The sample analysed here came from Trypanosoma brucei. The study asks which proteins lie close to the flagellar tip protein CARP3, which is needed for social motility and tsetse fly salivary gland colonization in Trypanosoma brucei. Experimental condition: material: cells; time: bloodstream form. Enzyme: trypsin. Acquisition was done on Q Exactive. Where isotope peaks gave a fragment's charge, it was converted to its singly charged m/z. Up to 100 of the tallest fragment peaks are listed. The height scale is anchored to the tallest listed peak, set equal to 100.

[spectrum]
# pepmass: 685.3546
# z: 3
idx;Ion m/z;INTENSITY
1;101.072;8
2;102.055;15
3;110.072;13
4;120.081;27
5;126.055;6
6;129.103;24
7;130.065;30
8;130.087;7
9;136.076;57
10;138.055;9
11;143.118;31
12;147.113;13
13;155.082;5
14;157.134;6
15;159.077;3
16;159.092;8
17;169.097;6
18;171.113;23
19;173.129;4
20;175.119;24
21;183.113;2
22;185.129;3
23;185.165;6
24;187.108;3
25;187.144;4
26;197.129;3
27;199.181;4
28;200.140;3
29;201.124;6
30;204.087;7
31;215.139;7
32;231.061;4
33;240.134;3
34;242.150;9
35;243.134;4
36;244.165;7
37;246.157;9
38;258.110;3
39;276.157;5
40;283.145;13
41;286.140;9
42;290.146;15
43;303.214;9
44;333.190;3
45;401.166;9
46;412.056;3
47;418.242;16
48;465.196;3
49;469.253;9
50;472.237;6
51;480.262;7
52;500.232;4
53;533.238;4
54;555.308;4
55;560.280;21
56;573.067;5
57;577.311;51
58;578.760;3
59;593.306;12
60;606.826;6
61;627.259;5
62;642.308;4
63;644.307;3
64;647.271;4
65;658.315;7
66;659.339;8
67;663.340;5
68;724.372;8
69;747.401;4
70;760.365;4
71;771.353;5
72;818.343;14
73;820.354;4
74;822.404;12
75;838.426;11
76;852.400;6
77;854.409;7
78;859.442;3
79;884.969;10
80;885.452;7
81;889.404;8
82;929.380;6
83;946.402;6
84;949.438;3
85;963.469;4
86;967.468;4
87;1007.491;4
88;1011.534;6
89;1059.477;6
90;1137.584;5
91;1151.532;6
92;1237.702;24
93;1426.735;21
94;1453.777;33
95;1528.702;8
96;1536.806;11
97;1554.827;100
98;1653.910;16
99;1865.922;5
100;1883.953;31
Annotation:
1554.83	y13
1453.78	y12
1883.95	y16
143.12	a2
1237.70	y10
129.10	y1-H2O
171.11	b2
418.24	y3
1653.91	y14
102.06	immonium E
147.11	y1
1536.81	y13-H2O
884.97	y15++
286.14	b3
303.21	y2
401.17	b4
101.07	immonium Q
130.09	y1-NH3
1865.92	y16-H2O
500.23	b5
Ranked matches: {"GLDDVTSEPLIQRPDDRK": "almost certain, 99%"}
Molecular formula: C86H144N26O32
Intensity explained: 37%
Backbone bonds with an ion: 9 of 17
Taxon: Trypanosoma brucei